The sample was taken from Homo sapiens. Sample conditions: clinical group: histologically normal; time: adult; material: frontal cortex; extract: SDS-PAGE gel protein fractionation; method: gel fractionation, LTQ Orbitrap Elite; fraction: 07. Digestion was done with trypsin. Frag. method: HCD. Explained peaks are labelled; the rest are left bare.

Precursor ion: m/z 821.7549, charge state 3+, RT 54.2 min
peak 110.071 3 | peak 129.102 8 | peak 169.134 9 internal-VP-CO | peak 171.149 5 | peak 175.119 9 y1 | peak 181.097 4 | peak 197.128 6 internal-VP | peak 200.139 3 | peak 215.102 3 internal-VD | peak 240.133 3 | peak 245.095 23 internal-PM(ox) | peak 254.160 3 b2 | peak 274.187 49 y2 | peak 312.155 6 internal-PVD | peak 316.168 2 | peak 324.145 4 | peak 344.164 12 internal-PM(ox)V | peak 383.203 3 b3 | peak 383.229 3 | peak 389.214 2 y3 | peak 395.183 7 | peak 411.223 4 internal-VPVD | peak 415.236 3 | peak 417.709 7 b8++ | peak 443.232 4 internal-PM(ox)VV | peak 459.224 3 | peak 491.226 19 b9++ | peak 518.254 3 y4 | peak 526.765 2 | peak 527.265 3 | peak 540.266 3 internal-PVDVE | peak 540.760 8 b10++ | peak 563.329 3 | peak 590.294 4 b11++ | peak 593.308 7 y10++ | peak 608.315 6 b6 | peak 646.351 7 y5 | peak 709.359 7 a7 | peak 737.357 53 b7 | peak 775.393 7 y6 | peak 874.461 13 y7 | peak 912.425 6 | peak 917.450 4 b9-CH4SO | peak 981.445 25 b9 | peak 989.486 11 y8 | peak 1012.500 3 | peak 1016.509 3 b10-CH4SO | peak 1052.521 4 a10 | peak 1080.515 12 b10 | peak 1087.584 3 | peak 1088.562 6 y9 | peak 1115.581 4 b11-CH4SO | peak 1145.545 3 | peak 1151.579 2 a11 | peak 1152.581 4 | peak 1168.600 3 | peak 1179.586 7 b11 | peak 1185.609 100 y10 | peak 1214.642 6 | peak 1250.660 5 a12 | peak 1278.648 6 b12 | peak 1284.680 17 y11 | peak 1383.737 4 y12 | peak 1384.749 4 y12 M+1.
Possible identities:
1. RPEGPAEPM(ox)VVVPVDVEKEDVR (confident)
Modifications: oxidation on M9
Formula: C106H175N29O36S
Protein: Protein-tyrosine kinase 2-beta (PTK2B, Q14289)
Taxon: Homo sapiens
Observed mass: 2462.243 Da
Order not fixed by the main ion series: R1-P2, G4-A6